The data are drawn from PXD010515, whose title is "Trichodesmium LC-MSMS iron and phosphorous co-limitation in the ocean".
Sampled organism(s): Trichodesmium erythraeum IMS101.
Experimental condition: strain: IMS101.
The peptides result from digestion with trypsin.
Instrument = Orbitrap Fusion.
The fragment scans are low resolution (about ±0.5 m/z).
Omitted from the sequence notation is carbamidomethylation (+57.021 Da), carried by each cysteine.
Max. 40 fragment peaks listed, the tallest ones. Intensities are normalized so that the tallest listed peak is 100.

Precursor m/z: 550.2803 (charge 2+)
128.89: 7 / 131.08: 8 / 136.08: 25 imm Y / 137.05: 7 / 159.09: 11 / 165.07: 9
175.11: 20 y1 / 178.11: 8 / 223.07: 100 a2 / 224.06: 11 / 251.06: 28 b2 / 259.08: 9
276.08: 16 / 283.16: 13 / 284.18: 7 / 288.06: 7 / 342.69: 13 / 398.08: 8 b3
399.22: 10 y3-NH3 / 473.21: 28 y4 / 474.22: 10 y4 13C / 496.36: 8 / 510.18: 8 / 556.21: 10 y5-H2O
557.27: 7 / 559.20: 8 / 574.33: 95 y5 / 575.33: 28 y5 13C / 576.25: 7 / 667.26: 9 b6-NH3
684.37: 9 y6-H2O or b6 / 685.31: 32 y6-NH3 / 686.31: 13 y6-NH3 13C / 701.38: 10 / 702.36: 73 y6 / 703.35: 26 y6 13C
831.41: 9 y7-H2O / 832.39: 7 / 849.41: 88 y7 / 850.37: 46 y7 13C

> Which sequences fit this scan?
SYFQTGQLR (confidence 99%)

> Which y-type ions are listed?
y1, y4, y5, y6 and y7.

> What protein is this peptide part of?
Allophycocyanin, beta subunit (Tery_3649, Q10YG1), residues 29 to 37.

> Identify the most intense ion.
m/z 223.07 is a2: the first 2 residues (SY), charge 1+, minus CO.

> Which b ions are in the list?
b2 and b3.